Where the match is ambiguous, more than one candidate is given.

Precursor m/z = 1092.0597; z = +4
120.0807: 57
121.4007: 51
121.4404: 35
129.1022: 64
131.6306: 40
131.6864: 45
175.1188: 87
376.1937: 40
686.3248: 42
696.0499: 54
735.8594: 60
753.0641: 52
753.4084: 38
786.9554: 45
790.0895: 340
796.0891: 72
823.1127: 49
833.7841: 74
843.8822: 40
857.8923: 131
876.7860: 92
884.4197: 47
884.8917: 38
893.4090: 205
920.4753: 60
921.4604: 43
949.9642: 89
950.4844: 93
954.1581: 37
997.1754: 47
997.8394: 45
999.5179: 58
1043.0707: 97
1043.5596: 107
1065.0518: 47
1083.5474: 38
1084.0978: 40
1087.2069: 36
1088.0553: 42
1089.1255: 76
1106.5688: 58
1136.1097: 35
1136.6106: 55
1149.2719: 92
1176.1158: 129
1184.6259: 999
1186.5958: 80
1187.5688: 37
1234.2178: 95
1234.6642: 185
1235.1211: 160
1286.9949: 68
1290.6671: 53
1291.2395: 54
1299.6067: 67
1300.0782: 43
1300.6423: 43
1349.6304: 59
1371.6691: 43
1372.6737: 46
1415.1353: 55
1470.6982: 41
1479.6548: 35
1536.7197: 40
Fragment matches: 120.0807 [imm(F)] | 175.1188 [y1] | 686.3248 [b13²⁺] | 735.8594 [b14²⁺] | 790.0895 [y20³⁺] | 823.1127 [y21³⁺] | 857.8923 [b16²⁺] | 884.4197 [b17-H2O²⁺] | 884.8917 [b17-NH3²⁺] | 893.4090 [b17²⁺] | 949.9642 [b18²⁺] | 1043.0707 [y17²⁺] | 1136.1097 [y19²⁺] | 1136.6106 [y19²⁺ isotope] | 1176.1158 [y20-NH3²⁺] | 1184.6259 [y20²⁺] | 1470.6982 [b14]
Best candidate: FCGSLGDQIHEIAVEDALVPGEPFWSNYVRGVLANLHRR, uncertain
Precursor neutral mass: 4364.210 Da

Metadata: The sample is from Akkermansia muciniphila ATCC BAA-835. Recorded for this sample: strain: MucT (ATCC BAA-835); material: cells; medium: basal medium; treatment: vehicle control; time: 12 h. Protease: trypsin. Recorded with HCD fragmentation (instrument: Orbitrap Exploris 480).